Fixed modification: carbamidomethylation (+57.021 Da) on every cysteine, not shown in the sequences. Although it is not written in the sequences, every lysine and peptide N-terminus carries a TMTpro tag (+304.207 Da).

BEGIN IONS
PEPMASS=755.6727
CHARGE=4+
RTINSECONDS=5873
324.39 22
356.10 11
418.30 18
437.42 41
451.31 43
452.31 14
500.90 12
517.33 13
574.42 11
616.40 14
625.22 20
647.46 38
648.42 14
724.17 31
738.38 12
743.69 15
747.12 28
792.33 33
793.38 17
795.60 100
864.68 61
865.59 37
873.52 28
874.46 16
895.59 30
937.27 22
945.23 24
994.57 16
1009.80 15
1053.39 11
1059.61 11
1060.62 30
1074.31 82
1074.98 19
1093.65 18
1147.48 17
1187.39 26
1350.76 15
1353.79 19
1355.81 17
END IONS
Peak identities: 324.39 y3 2+, 437.42 y5 2+, 451.31 y1, 452.31 y1 iso1, 574.42 b8 2+, 625.22 y11 3+, 647.46 y3, 648.42 y3 iso1, 743.69 y14 3+, 792.33 b5, 793.38 b5 iso1, 873.52 y5, 874.46 y5 iso1, 895.59 b11 2+, 937.27 y11 2+, 945.23 b12 2+, 1009.80 b13 2+, 1074.31 b14 2+, 1147.48 b8, 1187.39 b16 2+
Top hit: GSDLDPEEPIKVEEPEPVK [probable, 90%]
Modifications: only the fixed ones | Calculated mass: 3018.6583 Da | Matched intensity: 52% | Bond coverage: 8 of 18 | Protein's organism: Homo sapiens | Order taken from the database: G1-D5, P6-E8, P9-K11, P15-E16, P17-V18

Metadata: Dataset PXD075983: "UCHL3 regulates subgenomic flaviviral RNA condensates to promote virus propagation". Sample source (organism): Homo sapiens. The study asks which host proteins associate with Zika virus subgenomic flaviviral RNA (sfRNA) during infection. HEK293 cells expressing a BoxB-tagged sfRNA or a control RNA motif together with the BASU biotin ligase were infected with Zika virus or mock-infected, and biotinylated proteins were captured on streptavidin and quantified by isobaric-labelled LC-MS/MS. The sample: strain: HEK293; material: streptavidin pulldown of cell lysate; extract: biotinylated proteins (BASU proximity labelling, streptavidin enrichment); mixed conditions: ZIKV sfRNA-BoxB or control RNA motif, Zika virus or mock infection. Proteolysis: trypsin. Instrument: Q Exactive HF (fragmentation by CID). Fragment m/z values are accurate only to about 0.5.